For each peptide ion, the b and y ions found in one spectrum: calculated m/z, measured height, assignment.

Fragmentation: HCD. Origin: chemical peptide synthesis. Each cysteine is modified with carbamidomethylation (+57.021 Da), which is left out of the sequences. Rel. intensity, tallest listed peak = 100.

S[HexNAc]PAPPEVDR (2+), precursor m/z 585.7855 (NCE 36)
mz 356.68 intens 100 (y6^2), mz 712.36 intens 79 (y6), mz 615.31 intens 45 (y5), mz 783.40 intens 34 (y7), mz 175.12 intens 30 (y1), mz 308.16 intens 13 (y5^2),
mz 389.21 intens 10 (y3), mz 440.73 intens 4 (y8^2), mz 290.15 intens 2 (y2), mz 392.20 intens 2 (y7^2), mz 518.26 intens 2 (y4), mz 556.26 intens 2 (b4),
mz 653.31 intens 2 (b5), mz 880.45 intens 2 (y8)

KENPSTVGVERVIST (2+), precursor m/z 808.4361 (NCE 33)
mz 1244.68 intens 100 (y12), mz 860.48 intens 83 (y8), mz 372.19 intens 43 (b3), mz 959.55 intens 36 (y9), mz 1060.60 intens 32 (y10), mz 1358.73 intens 28 (y13),
mz 1147.63 intens 23 (y11), mz 705.39 intens 21 (b13^2), mz 258.14 intens 17 (b2), mz 575.35 intens 13 (y5), mz 599.31 intens 13 (b11^2), mz 704.39 intens 13 (y6),
mz 648.85 intens 11 (b12^2), mz 756.39 intens 11 (b7), mz 622.85 intens 9 (y12^2), mz 748.91 intens 9 (b14^2), mz 803.46 intens 9 (y7), mz 1487.77 intens 9 (y14),
mz 207.10 intens 6 (y2), mz 657.32 intens 6 (b6), mz 556.27 intens 4 (b5), mz 912.48 intens 2 (b9)

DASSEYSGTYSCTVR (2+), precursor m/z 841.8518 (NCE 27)
mz 1030.46 intens 100 (y9), mz 1193.53 intens 68 (y10), mz 943.43 intens 55 (y8), mz 622.30 intens 31 (y5), mz 785.36 intens 28 (y6), mz 1322.57 intens 25 (y11),
mz 187.07 intens 24 (b2), mz 274.10 intens 16 (b3), mz 1409.60 intens 16 (y12), mz 490.18 intens 14 (b5), mz 886.41 intens 13 (y7), mz 175.12 intens 9 (y1),
mz 740.27 intens 9 (b7), mz 1496.63 intens 8 (y13), mz 535.27 intens 7 (y4), mz 375.24 intens 6 (y3)

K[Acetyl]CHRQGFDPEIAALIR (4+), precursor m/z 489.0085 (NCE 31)
mz 536.24 intens 100 (b8^2), mz 649.29 intens 98 (b10^2), mz 543.36 intens 62 (y5), mz 472.32 intens 48 (y4), mz 401.29 intens 24 (y3), mz 584.77 intens 19 (b9^2),
mz 656.45 intens 16 (y6), mz 1071.48 intens 16 (b8), mz 288.20 intens 11 (y2), mz 705.83 intens 10 (b11^2), mz 175.12 intens 9 (y1), mz 741.35 intens 7 (b12^2),
mz 478.73 intens 5 (b7^2), mz 956.45 intens 4 (b7), mz 331.14 intens 2 (b2), mz 357.83 intens 1 (b8^3), mz 405.20 intens 1 (b6^2), mz 624.30 intens 1 (b4),
mz 1297.57 intens 1 (b10)

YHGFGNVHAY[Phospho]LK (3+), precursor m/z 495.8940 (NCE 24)
mz 593.28 intens 100 (y10^2), mz 301.13 intens 38 (b2), mz 574.26 intens 13 (y4), mz 711.32 intens 9 (y5), mz 356.16 intens 8 (y5^2), mz 491.23 intens 7 (y8^2),
mz 661.81 intens 7 (y11^2), mz 564.77 intens 6 (y9^2), mz 456.71 intens 5 (b8^2), mz 775.35 intens 5 (b7), mz 613.74 intens 4 (b10^2), mz 670.28 intens 4 (b11^2),
mz 676.28 intens 4 (b6), mz 503.23 intens 3 (y3), mz 147.11 intens 2 (y1), mz 358.15 intens 2 (b3), mz 405.70 intens 2 (y6^2), mz 492.23 intens 2 (b9^2),
mz 981.46 intens 2 (y8)

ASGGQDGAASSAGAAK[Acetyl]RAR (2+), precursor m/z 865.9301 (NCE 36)
mz 608.33 intens 100 (y13^2), mz 175.12 intens 8 (y1), mz 758.38 intens 4 (y16^2), mz 830.41 intens 4 (y18^2), mz 1016.56 intens 4 (y10), mz 246.16 intens 2 (y2),
mz 401.18 intens 2 (b5), mz 508.78 intens 2 (y10^2), mz 516.20 intens 2 (b6), mz 644.26 intens 2 (b8), mz 665.84 intens 2 (y14^2), mz 786.90 intens 2 (y17^2),
mz 929.53 intens 2 (y9), mz 1087.60 intens 2 (y11), mz 1215.66 intens 2 (y13), mz 159.08 intens 1 (b2), mz 544.30 intens 1 (y11^2)

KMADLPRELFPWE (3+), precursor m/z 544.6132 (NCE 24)
mz 601.32 intens 100 (b10^2), mz 742.89 intens 53 (b12^2), mz 649.85 intens 40 (b11^2), mz 148.06 intens 35 (y1), mz 431.19 intens 21 (y3), mz 527.79 intens 11 (b9^2),
mz 334.14 intens 7 (y2), mz 578.26 intens 2 (y4), mz 446.21 intens 1 (b4), mz 1201.64 intens 1 (b10)

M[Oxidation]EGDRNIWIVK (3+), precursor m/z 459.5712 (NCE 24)
mz 550.81 intens 100 (y9^2), mz 615.34 intens 48 (y10^2), mz 147.11 intens 29 (y1), mz 545.34 intens 23 (y4), mz 359.27 intens 21 (y3), mz 246.18 intens 18 (y2),
mz 509.72 intens 10 (b8^2), mz 277.09 intens 7 (b2), mz 832.36 intens 6 (b7), mz 464.79 intens 5 (y7^2), mz 1018.44 intens 5 (b8), mz 416.68 intens 4 (b7^2),
mz 522.30 intens 4 (y8^2), mz 566.27 intens 4 (b9^2), mz 719.28 intens 4 (b6), mz 273.18 intens 3 (y4^2), mz 360.14 intens 3 (b6^2), mz 1131.53 intens 3 (b9)

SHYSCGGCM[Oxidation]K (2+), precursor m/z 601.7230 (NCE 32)
mz 225.10 intens 100 (b2), mz 978.35 intens 39 (y8), mz 388.16 intens 27 (b3), mz 815.28 intens 26 (y7), mz 558.21 intens 9 (y9^2), mz 568.22 intens 6 (y5),
mz 728.25 intens 6 (y6), mz 294.15 intens 5 (y2), mz 147.11 intens 2 (y1), mz 475.19 intens 2 (b4), mz 749.27 intens 2 (b7), mz 909.30 intens 2 (b8)

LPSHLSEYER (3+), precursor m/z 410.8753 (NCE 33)
mz 683.30 intens 100 (y5), mz 467.22 intens 79 (y3), mz 796.38 intens 71 (y6), mz 175.12 intens 40 (y1), mz 510.74 intens 25 (y8^2), mz 559.27 intens 24 (y9^2),
mz 596.27 intens 18 (y4), mz 933.44 intens 12 (y7), mz 435.24 intens 10 (b4), mz 1020.47 intens 10 (y8), mz 211.14 intens 2 (b2), mz 548.32 intens 2 (b5),
mz 218.12 intens 1 (b4^2), mz 234.12 intens 1 (y3^2)

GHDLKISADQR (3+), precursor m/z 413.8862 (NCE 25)
mz 576.27 intens 100 (y5), mz 303.18 intens 86 (y2), mz 195.09 intens 46 (b2), mz 523.29 intens 37 (y9^2), mz 310.11 intens 35 (b3), mz 423.20 intens 32 (b4),
mz 489.24 intens 28 (y4), mz 469.24 intens 26 (b9^2), mz 689.36 intens 25 (y6), mz 332.69 intens 23 (b6^2), mz 418.20 intens 19 (y3), mz 551.29 intens 19 (b5),
mz 409.23 intens 14 (y7^2), mz 465.77 intens 14 (y8^2), mz 345.18 intens 7 (y6^2), mz 376.21 intens 7 (b7^2), mz 276.15 intens 5 (b5^2), mz 288.64 intens 5 (y5^2),
mz 175.12 intens 4 (y1), mz 411.73 intens 4 (b8^2), mz 664.38 intens 4 (b6), mz 817.45 intens 2 (y7)

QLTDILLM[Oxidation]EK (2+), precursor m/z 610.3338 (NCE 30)
mz 978.52 intens 100 (y8), mz 649.36 intens 91 (y5), mz 536.27 intens 62 (y4), mz 423.19 intens 54 (y3), mz 877.47 intens 43 (y7), mz 762.44 intens 35 (y6),
mz 242.15 intens 26 (b2), mz 147.11 intens 12 (y1), mz 276.16 intens 9 (y2), mz 343.20 intens 8 (b3), mz 1091.60 intens 7 (y9), mz 489.76 intens 4 (y8^2),
mz 944.51 intens 4 (b8)

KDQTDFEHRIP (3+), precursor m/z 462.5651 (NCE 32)
mz 116.07 intens 100 (y1), mz 522.31 intens 84 (y4), mz 457.23 intens 55 (y7^2), mz 261.66 intens 43 (y4^2), mz 629.30 intens 43 (y10^2), mz 385.26 intens 39 (y3),
mz 588.26 intens 31 (b5), mz 399.72 intens 27 (y6^2), mz 651.36 intens 27 (y5), mz 579.27 intens 18 (b9^2), mz 798.43 intens 14 (y6), mz 244.13 intens 12 (b2),
mz 507.75 intens 12 (y8^2), mz 913.45 intens 12 (y7), mz 735.33 intens 10 (b6), mz 1014.50 intens 10 (y8), mz 229.15 intens 8 (y2), mz 326.18 intens 6 (y5^2),
mz 237.12 intens 4 (b4^2), mz 473.24 intens 4 (b4)

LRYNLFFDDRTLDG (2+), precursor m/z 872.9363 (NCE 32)
mz 835.42 intens 100 (b13^2), mz 1069.55 intens 67 (b8), mz 676.33 intens 66 (y6), mz 777.91 intens 54 (b12^2), mz 561.30 intens 25 (y5), mz 1085.49 intens 18 (y9),
mz 1184.57 intens 18 (b9), mz 670.84 intens 14 (b10^2), mz 807.45 intens 12 (b6), mz 270.19 intens 11 (b2), mz 938.42 intens 11 (y8), mz 791.35 intens 10 (y7),
mz 954.52 intens 9 (b7), mz 1198.57 intens 9 (y10), mz 1475.68 intens 9 (y12), mz 1312.62 intens 8 (y11), mz 816.39 intens 6 (y13^2), mz 547.30 intens 4 (b4),
mz 660.38 intens 4 (b5), mz 191.07 intens 3 (y2)